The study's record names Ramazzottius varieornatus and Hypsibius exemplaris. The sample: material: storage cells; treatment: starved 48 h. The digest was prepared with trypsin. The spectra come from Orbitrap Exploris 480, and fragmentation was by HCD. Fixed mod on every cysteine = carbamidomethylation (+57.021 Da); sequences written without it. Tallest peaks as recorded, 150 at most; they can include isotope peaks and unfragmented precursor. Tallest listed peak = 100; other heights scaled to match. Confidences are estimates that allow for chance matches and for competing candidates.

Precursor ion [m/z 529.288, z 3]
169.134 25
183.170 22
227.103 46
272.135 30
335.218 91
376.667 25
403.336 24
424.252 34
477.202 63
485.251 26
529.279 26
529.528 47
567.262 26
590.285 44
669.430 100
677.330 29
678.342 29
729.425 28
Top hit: LTM[Oxidation]DLPETPVNLVK
Estimated probability: 60%
Observed mass: 1584.842 Da
Fragment annotation:
mz,ion
227.103,int(PE)
335.218,y6^2
424.252,int(PVNL)
477.202,b4
590.285,b5
669.430,y6